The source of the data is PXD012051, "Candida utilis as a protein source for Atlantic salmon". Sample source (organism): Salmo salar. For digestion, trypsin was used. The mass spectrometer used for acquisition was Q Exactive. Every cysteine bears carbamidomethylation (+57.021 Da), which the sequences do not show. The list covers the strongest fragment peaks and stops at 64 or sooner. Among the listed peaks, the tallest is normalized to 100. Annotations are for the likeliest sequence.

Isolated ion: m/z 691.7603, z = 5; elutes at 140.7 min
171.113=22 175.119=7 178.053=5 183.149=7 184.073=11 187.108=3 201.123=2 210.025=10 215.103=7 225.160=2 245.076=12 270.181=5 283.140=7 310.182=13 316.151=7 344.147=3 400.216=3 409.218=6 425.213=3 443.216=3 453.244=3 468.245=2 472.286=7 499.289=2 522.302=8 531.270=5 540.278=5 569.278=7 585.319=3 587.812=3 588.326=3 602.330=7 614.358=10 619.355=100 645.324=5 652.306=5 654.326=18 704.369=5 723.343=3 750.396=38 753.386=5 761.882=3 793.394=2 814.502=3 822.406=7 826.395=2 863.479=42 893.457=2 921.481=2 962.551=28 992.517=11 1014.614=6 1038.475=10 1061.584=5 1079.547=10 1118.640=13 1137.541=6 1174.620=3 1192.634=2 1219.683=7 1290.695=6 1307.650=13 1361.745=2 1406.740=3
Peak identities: 175.12 y1; 409.22 y3; 522.30 y4; 619.36 y5; 310.18 y5^2+; 750.40 y6; 863.48 y7; 962.55 y8; 1118.64 y10; 1219.68 y11; 1361.75 y13; 171.11 b2; 270.18 b3; 585.32 b6; 921.48 b9; 992.52 b10; 1079.55 b11; 540.28 b11^2+; 1192.63 b12; 1307.65 b13; 654.33 b13^2+; 1406.74 b14; 602.33 y5-NH3; 468.25 b5-H2O; 531.27 b11-H2O^2+; 1174.62 b12-H2O; 587.81 b12-H2O^2+; 645.32 b13-H2O^2+; 187.11 int. VS; 201.12 int. SL; 215.10 int. DV; 245.08 int. DE; 316.15 int. VSE; 344.15 int. VDE; 400.22 int. QASL; 443.22 int. LDVD
Peptide: VAVSEVAHQASLDVDEAGATAAAATGVVLMPLSFR via the M+1 peak [0.99]
Calculated mass: 3452.7610 Da; Matched intensity: 74%; Bonds covered: 19 of 34; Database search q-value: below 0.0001; From protein: Thyroxine-binding globulin (LOC106580072, A0A1S3NL72); Location: 369-403